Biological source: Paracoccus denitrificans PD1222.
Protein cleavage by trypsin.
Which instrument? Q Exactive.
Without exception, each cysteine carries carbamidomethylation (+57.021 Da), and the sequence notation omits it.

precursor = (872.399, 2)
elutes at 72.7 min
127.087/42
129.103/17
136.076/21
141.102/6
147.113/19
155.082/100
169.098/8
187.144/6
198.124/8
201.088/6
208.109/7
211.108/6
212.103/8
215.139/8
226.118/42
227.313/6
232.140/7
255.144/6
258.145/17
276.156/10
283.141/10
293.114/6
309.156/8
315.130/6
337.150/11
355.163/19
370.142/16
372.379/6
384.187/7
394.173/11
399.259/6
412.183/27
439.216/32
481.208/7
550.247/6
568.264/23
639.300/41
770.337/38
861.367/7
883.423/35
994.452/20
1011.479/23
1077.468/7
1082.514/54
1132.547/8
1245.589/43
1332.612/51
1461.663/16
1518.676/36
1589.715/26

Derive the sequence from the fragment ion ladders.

The precursor is at m/z 872.399, its charge is 2+, and its neutral mass is 1742.783 Da.

y series, C-terminal end first, starting from the mass of water plus a proton (19.018):
y1 147.113: +128.095 = K
y2 276.156: +129.043 = E
y3 439.216: +163.060 = Y
y4 568.264: +129.048 = E
y5 639.300: +71.036 = A
y6 770.337: +131.037 = M
y7 883.423: +113.086 = L/I
y8 1011.479: +128.056 = Q
y9 1082.514: +71.035 = A
y10 1245.589: +163.075 = Y
y11 1332.612: +87.023 = S
y12 1461.663: +129.051 = E
y13 1518.676: +57.013 = G
y14 1589.715: +71.039 = A
Step from the final y ion to the whole peptide (MH+): 154.08 = a gap, perhaps G + P

The b series is read from the N-terminus and starts from a proton (1.007):
b2 155.082: +154.075 = a gap, perhaps G + P
b3 226.118: +71.036 = A
b4 283.141: +57.023 = G
b5 412.183: +129.042 = E
b? 861.367: +449.184 = a gap, not read here

So far the sequence reads <154.075>AGESYAQLMAEYEK, with masses in place of the unread parts. L = Leu or Ile.

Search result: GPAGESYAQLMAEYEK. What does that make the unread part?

Gap 154.075 -> GP (154.074)
Its calculated mass is 1742.782 Da, and the precursor gives 1742.783.

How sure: 0.99
Peak identities: 155.082 b2+ | 1082.514 y9+ | 1332.612 y11+ | 1245.589 y10+ | 127.087 a2+ | 226.118 b3+ | 639.300 y5+ | 770.337 y6+ | 1518.676 y13+ | 883.423 y7+ | 439.216 y3+ | 412.183 b5+ | 1589.715 y14+ | 1011.479 y8+ | 568.264 y4+ | 136.076 Y immonium | 994.452 y8-NH3+ | 355.163 int. PAGE | 147.113 y1+ | 129.103 y1-H2O+ | 258.145 y2-H2O+ | 1461.663 y12+ | 394.173 b5-H2O+ | 283.141 b4+ | 276.156 y2+ | 198.124 a3+ | 169.098 int. PA | 208.109 b3-H2O+ | 384.187 a5+ | 861.367 b9+ | 481.208 b6-H2O+ | 255.144 a4+ | 550.247 y4-H2O+ | 141.102 int. PA-CO | 293.114 int. EY | 201.088 int. AE